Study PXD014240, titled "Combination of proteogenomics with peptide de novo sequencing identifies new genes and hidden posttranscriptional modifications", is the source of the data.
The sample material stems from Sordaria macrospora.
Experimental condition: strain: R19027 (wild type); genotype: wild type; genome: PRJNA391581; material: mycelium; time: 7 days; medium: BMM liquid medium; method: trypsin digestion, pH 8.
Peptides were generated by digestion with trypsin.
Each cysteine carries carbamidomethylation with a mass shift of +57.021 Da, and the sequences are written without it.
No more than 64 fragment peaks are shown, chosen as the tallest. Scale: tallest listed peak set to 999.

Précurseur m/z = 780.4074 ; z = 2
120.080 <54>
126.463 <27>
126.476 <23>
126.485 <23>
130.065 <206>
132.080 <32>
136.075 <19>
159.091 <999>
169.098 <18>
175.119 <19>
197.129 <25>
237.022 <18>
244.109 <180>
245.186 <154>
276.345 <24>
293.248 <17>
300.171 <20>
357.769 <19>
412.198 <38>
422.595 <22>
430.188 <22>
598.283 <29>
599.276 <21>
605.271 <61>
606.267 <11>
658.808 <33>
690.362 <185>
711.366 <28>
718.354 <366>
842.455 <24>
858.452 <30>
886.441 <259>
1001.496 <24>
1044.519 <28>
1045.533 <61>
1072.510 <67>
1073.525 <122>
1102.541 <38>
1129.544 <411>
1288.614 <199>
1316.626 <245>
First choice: RDTTMLPAWGWLL, probability 99%
Mods: none; Calculated monoisotopic mass: 1558.7966 Da; Backbone bonds with an ion: 6 of 12; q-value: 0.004; Source protein: laccase (SMACR_08663, A0A8S8ZMV0); Organism: Sordaria macrospora; Neutral mass: 1558.800 Da; Peptide ends: one end was not made by the enzyme
Matched peaks: y_2 +LL 245.186, y_7 842.455, b_5 605.271, b_6 +L 718.354, b_8 +PA 886.441, b_9 +W 1072.510, b_10 +G 1129.544, a_6 690.362, a_8 858.452, int(PA) 169.098, int(WG) 244.109, int(WL) 300.171, int(PAWG) 412.198, int(WGW) 430.188, Imm-W 159.091